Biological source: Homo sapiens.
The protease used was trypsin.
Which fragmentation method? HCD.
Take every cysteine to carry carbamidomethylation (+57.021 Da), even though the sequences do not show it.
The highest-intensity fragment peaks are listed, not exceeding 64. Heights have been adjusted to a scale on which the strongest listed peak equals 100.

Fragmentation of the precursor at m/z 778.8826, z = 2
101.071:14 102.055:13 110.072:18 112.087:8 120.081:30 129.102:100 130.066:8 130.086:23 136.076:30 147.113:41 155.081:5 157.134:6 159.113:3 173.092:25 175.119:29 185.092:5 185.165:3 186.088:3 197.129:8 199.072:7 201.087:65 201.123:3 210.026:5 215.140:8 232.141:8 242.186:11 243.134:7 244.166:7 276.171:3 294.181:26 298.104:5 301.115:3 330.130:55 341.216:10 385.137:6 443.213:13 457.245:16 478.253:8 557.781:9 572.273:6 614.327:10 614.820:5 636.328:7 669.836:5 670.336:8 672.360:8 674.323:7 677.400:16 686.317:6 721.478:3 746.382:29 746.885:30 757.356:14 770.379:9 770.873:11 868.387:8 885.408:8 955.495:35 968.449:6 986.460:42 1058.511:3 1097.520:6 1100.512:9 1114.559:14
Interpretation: AEELKTQANDYFK
Match confidence: secure, 99%
Molecular formula: C69H105N17O24
Monoisotopic mass: 1555.7518 Da
Precursor mass error: -0.8 ppm
Explained intensity: 69%
Bond coverage: 11 of 12
Taxon: Homo sapiens
Order not shown by the fragments: A1-E2
Labelled peaks:
101.07 immonium Q
102.06 immonium E
120.08 immonium F
129.10 y1-H2O
130.09 y1-NH3
136.08 immonium Y
147.11 y1
173.09 a2
186.09 int(AN)
201.09 b2
215.14 int(EL-CO)
242.19 int(LK)
243.13 int(EL)
276.17 y2-H2O
294.18 y2
301.12 int(AND)
330.13 b3
443.21 b4
457.25 y3
557.78 y9++
572.27 y4
614.33 y10++
669.84 y11-H2O++
670.34 y11-NH3++
672.36 b6
686.32 y5
757.36 y6
770.38 parent-NH3++
868.39 y7-NH3
885.41 y7
968.45 y8-H2O
986.46 y8
1097.52 y9-NH3
1100.51 b10
1114.56 y9